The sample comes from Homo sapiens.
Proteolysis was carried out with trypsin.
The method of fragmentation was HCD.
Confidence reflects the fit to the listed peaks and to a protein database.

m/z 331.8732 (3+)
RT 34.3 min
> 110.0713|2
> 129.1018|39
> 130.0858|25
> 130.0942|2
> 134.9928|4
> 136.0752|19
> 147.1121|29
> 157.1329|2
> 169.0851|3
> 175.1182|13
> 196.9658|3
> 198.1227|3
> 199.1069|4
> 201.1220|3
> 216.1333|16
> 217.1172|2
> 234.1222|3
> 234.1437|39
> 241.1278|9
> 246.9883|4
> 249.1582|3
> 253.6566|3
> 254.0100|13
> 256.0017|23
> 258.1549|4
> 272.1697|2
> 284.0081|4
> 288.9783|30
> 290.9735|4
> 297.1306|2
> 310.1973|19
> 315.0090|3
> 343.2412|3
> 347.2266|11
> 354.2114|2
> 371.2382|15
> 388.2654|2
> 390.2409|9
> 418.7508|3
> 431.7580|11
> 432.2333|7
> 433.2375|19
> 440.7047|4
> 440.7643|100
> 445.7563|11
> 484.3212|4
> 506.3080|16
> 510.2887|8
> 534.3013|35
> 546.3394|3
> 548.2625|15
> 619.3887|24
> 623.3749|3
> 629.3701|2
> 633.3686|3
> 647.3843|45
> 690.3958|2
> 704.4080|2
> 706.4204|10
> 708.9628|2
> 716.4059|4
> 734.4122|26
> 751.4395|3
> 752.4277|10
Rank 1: LQ[+0.9840]KLYISK
Reliability: 70%
Close rivals: LQKLYISK as its M+1 isotope - 20%
Either deamidation, or the instrument picked a heavier isotope.
Source protein: Biglycan (BGN, P21810); Position in protein: 140-147; Organism: Homo sapiens; Neutral mass: 992.598 Da
What each peak is for the first candidate: 440.7643 (y7++), 647.3843 (b5), 129.1018 (y1-H2O), 234.1437 (y2), 147.1121 (y1), 130.0858 (y1-NH3), 136.0752 (immonium Y), 216.1333 (y2-H2O), 347.2266 (y3), 431.7580 (y7-H2O++), 510.2887 (y4), 484.3212 (b4), 201.1220 (int. IS), 623.3749 (y5), 629.3701 (b5-H2O), 217.1172 (y2-NH3)